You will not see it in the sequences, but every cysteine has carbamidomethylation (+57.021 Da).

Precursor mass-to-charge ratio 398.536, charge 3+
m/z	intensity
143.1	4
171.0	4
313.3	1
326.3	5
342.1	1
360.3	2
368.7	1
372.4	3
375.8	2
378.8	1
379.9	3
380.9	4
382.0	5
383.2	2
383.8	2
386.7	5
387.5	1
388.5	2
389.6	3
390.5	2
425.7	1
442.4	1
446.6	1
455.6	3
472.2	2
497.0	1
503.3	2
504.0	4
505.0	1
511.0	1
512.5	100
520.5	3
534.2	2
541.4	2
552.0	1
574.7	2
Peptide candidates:
* GLNEEYKGQR: 98%
Monoisotopic mass: 1192.5836 Da
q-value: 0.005
From protein: Nuclear segregation protein (Tb10.61.2670, Q388I7)
Organism: Trypanosoma brucei
Precursor neutral mass: 1192.586 Da
Fragment assignments:
ion	m/z
y5 2+	326.3
y8 2+	512.5
b2	171.0

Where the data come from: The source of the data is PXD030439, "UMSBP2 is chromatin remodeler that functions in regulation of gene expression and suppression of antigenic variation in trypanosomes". Organism: Trypanosoma brucei. Recorded for this sample: material: cell lysate; treatment: affinity pull-down with TbUMSBP2 bait; extract: high-salt eluate, SDS-PAGE gel band, tryptic digest. Proteins were cut into peptides with trypsin. Mass spectrometer LTQ Orbitrap, fragmentation CID. Low-resolution MS/MS; allow 0.5 m/z on fragment masses.